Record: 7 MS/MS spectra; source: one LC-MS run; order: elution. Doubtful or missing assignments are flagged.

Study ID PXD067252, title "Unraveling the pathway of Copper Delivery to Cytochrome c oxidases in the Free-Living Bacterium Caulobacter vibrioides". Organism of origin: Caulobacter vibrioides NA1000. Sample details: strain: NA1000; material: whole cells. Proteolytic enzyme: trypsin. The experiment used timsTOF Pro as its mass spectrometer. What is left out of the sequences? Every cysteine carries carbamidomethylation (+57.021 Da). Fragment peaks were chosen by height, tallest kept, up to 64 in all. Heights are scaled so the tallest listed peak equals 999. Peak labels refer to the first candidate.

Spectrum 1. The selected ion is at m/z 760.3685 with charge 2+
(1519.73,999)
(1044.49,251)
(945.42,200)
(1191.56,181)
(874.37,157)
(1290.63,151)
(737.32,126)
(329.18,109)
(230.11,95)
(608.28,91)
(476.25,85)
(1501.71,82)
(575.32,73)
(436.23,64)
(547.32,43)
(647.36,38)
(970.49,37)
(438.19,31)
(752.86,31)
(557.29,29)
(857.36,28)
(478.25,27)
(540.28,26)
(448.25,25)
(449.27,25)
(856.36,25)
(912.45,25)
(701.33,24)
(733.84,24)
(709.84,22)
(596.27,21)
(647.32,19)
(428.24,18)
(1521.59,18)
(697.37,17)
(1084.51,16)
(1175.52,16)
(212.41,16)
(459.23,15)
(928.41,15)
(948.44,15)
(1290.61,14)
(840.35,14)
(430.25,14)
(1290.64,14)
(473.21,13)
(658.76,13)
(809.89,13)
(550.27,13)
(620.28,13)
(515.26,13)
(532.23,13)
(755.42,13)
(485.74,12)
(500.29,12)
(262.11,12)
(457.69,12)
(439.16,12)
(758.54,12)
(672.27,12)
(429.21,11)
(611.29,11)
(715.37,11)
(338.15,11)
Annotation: 230.11 b2 | 329.18 b3 | 338.15 internal-AHE | 436.23 y3 | 448.25 a4 | 459.23 b4-NH3 | 473.21 y8 2+ | 476.25 b4 | 547.32 a5 | 575.32 b5 | 596.27 y10 2+ | 608.28 y5 | 701.33 y12-NH3 2+ | 709.84 y12 2+ | 737.32 y6 | 856.36 y7-H2O | 857.36 y7-NH3 | 874.37 y7 | 912.45 b8 | 928.41 y8-NH3 | 945.42 y8 | 1044.49 y9 | 1084.51 b10 | 1191.56 y10 | 1290.63 y11 | 1519.73 p
Match: TQVFVAHEGDNFR
Reliability: very high
Theoretical neutral mass: 1518.7215 Da
Residues whose order the peaks leave open: G9-D10, N11-R13

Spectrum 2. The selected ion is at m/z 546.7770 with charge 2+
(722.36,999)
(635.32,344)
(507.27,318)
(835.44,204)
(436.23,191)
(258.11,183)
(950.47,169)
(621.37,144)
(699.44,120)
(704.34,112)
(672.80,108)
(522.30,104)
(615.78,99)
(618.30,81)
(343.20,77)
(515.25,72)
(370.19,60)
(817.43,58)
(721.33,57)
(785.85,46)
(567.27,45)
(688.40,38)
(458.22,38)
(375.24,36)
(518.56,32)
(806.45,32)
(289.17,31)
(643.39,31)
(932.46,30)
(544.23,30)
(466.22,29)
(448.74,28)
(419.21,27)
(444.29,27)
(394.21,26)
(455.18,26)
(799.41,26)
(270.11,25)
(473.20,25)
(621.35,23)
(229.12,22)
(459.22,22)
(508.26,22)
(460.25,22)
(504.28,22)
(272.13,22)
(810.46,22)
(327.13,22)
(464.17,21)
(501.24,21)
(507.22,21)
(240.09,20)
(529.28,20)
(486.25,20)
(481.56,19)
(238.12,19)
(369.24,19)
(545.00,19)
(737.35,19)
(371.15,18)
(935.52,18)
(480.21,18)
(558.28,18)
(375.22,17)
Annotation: 229.12 internal-DI | 240.09 b3-H2O | 258.11 b3 | 272.13 y3-NH3 | 289.17 y3 | 436.23 y4 | 458.22 b5 | 507.27 y5 | 618.30 y6-NH3 | 635.32 y6 | 704.34 y7-H2O | 722.36 y7 | 817.43 y8-H2O | 835.44 y8 | 932.46 y9-H2O | 950.47 y9
Match: AADISQAFGGR
Reliability: very high
Theoretical neutral mass: 1091.5360 Da
Residues whose order the peaks leave open: G9-R11

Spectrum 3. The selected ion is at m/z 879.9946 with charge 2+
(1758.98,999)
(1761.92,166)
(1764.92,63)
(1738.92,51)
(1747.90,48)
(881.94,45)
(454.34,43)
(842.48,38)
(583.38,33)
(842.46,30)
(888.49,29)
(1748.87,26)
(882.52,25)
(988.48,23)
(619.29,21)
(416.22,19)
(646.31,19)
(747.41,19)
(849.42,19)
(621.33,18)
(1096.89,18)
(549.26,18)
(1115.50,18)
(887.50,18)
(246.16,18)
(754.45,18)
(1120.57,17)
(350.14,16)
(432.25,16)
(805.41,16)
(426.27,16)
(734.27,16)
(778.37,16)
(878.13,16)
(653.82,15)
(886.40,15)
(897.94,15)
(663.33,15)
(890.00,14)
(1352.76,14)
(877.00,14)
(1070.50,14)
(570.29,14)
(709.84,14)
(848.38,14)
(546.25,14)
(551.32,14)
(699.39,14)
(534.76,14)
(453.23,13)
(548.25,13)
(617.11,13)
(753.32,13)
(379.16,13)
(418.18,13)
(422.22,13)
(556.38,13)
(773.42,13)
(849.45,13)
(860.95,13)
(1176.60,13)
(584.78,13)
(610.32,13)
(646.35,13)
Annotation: 246.16 y2 | 432.25 y4 | 454.34 b4 | 583.38 b5 | 754.45 b7 | 842.48 y8 | 1176.60 y11 | 1758.98 p
Match: KLIVEGNYPEALSVAR
Reliability: high
Theoretical neutral mass: 1757.9676 Da
Residues whose order the peaks leave open: K1-V4, G6-N7, P9-L12, S13-V14, A15-R16

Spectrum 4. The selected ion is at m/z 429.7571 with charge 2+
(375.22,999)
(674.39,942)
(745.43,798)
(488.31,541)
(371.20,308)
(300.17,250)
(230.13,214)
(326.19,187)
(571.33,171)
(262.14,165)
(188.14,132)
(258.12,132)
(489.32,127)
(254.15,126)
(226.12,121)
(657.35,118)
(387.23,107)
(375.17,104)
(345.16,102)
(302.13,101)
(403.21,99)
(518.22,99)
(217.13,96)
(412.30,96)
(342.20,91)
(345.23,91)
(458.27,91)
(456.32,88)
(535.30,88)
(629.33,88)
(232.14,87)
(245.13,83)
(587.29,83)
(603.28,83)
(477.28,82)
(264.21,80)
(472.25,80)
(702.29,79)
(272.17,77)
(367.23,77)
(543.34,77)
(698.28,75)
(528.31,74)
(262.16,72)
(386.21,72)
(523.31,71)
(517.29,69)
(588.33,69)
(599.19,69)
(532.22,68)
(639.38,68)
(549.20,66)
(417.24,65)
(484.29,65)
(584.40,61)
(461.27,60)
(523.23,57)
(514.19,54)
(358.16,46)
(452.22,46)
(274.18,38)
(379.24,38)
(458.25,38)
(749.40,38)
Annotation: 300.17 internal-WI | 342.20 internal-ILD | 371.20 b3 | 375.22 y3 | 484.29 b4 | 488.31 y4 | 674.39 y5 | 745.43 y6
Match: IAWILDK
Reliability: very high
Theoretical neutral mass: 857.5011 Da
Residues whose order the peaks leave open: L5-K7

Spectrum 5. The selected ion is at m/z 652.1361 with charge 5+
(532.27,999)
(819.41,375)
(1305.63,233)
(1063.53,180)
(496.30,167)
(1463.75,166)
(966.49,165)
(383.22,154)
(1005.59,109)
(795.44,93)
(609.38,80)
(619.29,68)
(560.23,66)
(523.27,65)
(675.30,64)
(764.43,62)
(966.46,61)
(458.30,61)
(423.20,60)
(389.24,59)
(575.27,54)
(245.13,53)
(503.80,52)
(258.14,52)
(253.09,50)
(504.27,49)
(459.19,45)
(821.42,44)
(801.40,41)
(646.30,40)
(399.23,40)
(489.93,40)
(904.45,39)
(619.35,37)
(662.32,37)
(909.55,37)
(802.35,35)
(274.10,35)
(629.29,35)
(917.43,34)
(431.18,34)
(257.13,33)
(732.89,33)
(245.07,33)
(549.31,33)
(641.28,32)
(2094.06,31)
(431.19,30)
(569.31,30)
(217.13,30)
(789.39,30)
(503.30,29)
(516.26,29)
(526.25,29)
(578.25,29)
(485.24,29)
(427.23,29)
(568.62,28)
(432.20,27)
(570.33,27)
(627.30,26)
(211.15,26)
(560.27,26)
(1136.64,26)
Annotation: 383.22 y3 | 423.20 b4 | 459.19 internal-PETM | 496.30 y4 | 503.30 y9 2+ | 609.38 y5 | 619.35 y11 2+ | 789.39 b15-H2O 2+ | 795.44 y7 | 821.42 b8 | 904.45 b9-H2O | 1005.59 y9 | 1136.64 y10 | 1463.75 y13
Match: VAHDPSTLTVKEDTTPTPETMPLDALIAHR
Reliability: high
Theoretical neutral mass: 3255.6445 Da
Residues whose order the peaks leave open: V1-D4, P5-L8, T9-T17, P18-E19, P22-L23, D24-A25, A28-R30

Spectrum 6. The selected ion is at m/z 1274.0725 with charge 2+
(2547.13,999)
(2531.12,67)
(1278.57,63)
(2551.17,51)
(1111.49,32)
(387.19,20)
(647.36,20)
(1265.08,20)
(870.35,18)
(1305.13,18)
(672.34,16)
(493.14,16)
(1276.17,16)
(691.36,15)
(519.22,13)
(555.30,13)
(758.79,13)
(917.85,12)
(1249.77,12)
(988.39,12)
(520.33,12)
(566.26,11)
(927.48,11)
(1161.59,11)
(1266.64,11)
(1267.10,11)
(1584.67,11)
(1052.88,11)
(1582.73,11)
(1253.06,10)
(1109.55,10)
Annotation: 647.36 y5 | 672.34 b7-H2O | 1111.49 b10 | 1265.08 p-H2O 2+ | 1278.57 y11 | 2547.13 p
Match: VGFASEVFNCSAPDTGNM[+15.9949]EVLMR
Reliability: low

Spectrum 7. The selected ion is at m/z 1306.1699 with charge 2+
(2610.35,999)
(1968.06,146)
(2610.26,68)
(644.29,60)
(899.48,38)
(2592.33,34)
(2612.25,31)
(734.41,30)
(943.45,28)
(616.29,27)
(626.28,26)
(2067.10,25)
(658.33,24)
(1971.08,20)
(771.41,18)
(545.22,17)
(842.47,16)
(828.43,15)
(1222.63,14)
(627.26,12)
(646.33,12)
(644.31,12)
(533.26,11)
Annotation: 545.22 b5 | 616.29 a6 | 626.28 b6-H2O | 627.26 b6-NH3 | 644.29 b6 | 734.41 y8 | 1222.63 b12 | 1968.06 y20
Match: DSINDVPGPITLAGNIWNSSAAGITK
Reliability: low